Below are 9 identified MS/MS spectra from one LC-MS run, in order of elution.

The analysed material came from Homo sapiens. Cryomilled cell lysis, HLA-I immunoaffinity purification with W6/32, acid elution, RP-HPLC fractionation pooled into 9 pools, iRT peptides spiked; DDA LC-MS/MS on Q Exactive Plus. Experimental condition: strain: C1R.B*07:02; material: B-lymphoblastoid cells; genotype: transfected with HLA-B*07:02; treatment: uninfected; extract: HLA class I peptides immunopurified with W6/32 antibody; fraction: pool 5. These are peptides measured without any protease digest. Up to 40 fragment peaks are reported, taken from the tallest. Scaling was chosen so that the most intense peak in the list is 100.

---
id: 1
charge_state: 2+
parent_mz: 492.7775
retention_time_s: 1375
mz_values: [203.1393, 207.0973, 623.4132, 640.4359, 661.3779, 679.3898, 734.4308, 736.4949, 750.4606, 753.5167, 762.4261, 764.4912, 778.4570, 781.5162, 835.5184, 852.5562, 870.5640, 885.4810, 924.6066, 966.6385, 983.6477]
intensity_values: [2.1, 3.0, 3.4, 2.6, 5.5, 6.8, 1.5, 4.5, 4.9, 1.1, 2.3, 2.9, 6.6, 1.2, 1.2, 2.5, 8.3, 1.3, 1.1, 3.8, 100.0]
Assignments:
207.10,y2 +TS
885.48,y8
679.39,b6
778.46,b7 +V
661.38,b6-H2O
750.46,a7
Sequences that fit:
1. VPRQPTVTS (prob. 90%)
Mass error: +0.5 ppm; Cleavages seen: 3 of 8; From protein: PDZ and LIM domain protein 5 (PDLIM5, Q96HC4); Protein positions: 203-211; Neutral mass: 983.540 Da

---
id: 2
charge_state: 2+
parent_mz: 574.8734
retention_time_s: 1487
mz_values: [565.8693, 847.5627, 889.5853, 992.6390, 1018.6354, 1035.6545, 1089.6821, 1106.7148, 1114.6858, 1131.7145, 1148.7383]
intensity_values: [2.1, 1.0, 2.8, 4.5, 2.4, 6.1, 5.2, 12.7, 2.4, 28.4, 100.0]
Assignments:
992.64,y8
889.59,b7
565.87,precursor-H2O 2+
1148.74,precursor
Sequences that fit:
1. RPLRPLRQL (prob. 90%)
Mass error: +1.8 ppm; Cleavages seen: 2 of 8; From protein: Protein PRRC2B (PRRC2B, Q5JSZ5); Protein positions: 335-343; Neutral mass: 1147.732 Da

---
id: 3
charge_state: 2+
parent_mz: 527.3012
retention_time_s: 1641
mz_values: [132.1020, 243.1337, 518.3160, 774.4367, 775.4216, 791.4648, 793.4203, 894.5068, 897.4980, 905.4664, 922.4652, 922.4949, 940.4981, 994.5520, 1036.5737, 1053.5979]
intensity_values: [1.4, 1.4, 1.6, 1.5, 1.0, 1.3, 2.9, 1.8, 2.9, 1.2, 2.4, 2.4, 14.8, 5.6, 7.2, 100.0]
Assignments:
132.10,y1 +I
897.50,y8
791.46,b7
922.49,b8 +M
774.44,b7-NH3
905.47,b8-NH3
894.51,a8
1053.60,precursor
Sequences that fit:
1. RPRPGVQMI (prob. 90%)
Mass error: -3.3 ppm; Cleavages seen: 3 of 8; From protein: PH-interacting protein (PHIP, Q8WWQ0); Protein positions: 317-325; Neutral mass: 1052.588 Da

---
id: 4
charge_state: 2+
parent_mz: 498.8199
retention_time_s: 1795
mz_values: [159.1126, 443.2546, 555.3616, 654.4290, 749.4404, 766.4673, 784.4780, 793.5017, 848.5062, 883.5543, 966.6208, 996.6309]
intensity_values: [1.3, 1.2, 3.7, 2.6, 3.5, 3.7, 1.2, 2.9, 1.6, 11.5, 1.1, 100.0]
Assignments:
555.36,y5
654.43,y6 +V
766.47,b7
793.50,y7-NH3
749.44,b7-NH3
848.51,b8-NH3
159.11,a2
996.63,precursor
Sequences that fit:
1. SVRVPARVL (prob. 90%)
Mass error: +1.3 ppm; Cleavages seen: 3 of 8; From protein: Enoyl-CoA delta isomerase 1, mitochondrial (ECI1, P42126); Protein positions: 6-14; Neutral mass: 995.625 Da

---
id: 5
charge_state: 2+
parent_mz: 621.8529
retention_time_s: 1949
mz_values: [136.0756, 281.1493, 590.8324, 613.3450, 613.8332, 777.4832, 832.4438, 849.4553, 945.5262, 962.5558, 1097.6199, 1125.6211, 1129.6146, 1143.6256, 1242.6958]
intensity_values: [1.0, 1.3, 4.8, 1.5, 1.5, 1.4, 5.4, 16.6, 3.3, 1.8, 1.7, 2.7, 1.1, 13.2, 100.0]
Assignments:
281.15,y2 +YV
1129.61,y9
962.56,b8
1125.62,b9 +Y
832.44,b7-NH3
945.53,b8-NH3
1097.62,a9
613.35,precursor-NH3 2+
1242.70,precursor
136.08,imm(Y)
Sequences that fit:
1. LPRRPNDIYV (prob. 90%)
Mass error: +2.6 ppm; Cleavages seen: 3 of 9; From protein: Ribonuclease P protein subunit p20 (POP7, O75817); Protein positions: 30-39; Neutral mass: 1241.691 Da

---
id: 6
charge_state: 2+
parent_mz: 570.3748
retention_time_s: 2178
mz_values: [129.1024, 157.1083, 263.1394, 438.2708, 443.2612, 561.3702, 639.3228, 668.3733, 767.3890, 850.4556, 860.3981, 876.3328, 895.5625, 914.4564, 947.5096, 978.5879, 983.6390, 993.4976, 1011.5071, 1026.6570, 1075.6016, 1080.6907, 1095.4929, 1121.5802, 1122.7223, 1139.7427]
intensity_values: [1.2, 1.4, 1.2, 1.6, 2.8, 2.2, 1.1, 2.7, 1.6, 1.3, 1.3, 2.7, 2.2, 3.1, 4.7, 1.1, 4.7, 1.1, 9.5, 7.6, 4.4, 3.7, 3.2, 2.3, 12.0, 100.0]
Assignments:
983.64,y8
895.56,b7
561.37,precursor-H2O 2+
1139.74,precursor
Sequences that fit:
1. RPFPKLRIL (prob. 90%)
Mass error: +1.0 ppm; Cleavages seen: 2 of 8; From protein: Thymidylate synthase (TYMS, P04818); Protein positions: 274-282; Neutral mass: 1138.735 Da

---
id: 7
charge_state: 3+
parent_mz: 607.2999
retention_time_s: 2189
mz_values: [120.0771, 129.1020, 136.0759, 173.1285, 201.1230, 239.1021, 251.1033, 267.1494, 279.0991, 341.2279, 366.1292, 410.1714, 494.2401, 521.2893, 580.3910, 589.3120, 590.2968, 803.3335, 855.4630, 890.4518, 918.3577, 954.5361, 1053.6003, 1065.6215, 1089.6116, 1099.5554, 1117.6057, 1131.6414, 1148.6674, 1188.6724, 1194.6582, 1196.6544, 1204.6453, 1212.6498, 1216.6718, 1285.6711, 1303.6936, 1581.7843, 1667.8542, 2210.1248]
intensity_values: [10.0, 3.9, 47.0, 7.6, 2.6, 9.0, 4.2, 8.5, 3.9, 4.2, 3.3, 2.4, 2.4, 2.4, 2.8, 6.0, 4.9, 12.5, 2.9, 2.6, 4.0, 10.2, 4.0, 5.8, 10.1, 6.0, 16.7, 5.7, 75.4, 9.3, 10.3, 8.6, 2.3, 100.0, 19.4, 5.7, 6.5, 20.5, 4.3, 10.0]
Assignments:
239.10,y2 +YG
341.23,b3 +LAR
855.46,b8
954.54,b9 +V
1117.61,b10 +Y
1216.67,b11 +V
1303.69,b12 +S
1581.78,b14 +YD
1285.67,b12-H2O
1188.67,a11
366.13,int(SYD)
136.08,imm(Y)
Sequences that fit:
1. LARPKSSDVYVSYDYG (prob. 90%)
Mass error: -0.5 ppm; Cleavages seen: 7 of 15; From protein: Sortilin-related receptor (SORL1, Q92673); Protein positions: 127-142; Neutral mass: 1818.878 Da

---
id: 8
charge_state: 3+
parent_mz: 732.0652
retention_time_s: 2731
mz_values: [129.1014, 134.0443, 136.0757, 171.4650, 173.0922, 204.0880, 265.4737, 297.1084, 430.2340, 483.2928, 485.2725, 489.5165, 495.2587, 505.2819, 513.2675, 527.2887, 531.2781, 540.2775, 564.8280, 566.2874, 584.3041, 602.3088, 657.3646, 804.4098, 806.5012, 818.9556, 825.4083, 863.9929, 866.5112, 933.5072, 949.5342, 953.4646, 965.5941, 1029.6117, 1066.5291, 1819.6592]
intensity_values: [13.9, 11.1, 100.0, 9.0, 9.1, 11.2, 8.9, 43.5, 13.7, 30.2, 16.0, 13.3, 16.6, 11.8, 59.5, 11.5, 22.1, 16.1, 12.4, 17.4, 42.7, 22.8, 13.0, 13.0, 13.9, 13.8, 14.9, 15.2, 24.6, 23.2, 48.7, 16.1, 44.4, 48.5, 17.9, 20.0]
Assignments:
134.04,y1 +D
297.11,y2 +Y
825.41,y7
953.46,y8 +Q
1066.53,y9 +L
540.28,b5
866.51,b8 +KVV
965.59,b9 +V
483.29,b9 2+
564.83,b10 2+ +Y
949.53,b17 2+
818.96,y14-H2O 2+
173.09,int(TA)
485.27,int(QKLD)
136.08,imm(Y)
Sequences that fit:
1. GPQEKKVVVYLQKLDTAYD (prob. 90%)
Mass error: +2.6 ppm; Cleavages seen: 8 of 18; From protein: Dipeptidyl peptidase 1 (CTSC, P53634); Protein positions: 58-76; Neutral mass: 2193.174 Da

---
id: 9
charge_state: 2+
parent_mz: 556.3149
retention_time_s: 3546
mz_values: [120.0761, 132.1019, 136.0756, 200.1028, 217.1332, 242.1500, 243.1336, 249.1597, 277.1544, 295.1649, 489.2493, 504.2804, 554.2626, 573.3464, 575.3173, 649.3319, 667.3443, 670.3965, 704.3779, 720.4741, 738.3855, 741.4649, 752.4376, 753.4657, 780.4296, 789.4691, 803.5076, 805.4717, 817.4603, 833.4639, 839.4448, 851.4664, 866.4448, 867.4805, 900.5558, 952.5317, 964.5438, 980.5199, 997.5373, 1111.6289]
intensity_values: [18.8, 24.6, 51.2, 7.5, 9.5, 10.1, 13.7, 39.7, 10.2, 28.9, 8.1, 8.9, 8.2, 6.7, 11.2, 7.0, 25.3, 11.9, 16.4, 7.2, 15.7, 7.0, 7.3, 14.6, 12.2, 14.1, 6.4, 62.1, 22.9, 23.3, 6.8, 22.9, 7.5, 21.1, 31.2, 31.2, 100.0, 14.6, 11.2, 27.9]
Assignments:
132.10,y1 +L
295.16,y2 +Y
720.47,y6
964.54,y8 +PM[Oxidation]
704.38,b6
817.46,b7 +L
980.52,b8 +Y
900.56,y8-CH4SO
753.47,b7-CH4SO
217.13,a2
789.47,a7
952.53,a8
670.40,int(PM[Oxidation]AKLL)
136.08,imm(Y)
Sequences that fit:
1. FPM[Oxidation]AKLLYL (prob. 99%)
Mass error: +0.5 ppm; Cleavages seen: 5 of 8; From protein: Optic atrophy 3 protein (OPA3, Q9H6K4); Protein positions: 6-14; Neutral mass: 1110.615 Da
Likely also present: IYDKFIAQL, charge 2, m/z 555.81; its peaks: b2 277.15, b5 667.34, b6 780.43, b7 851.47, y8 997.54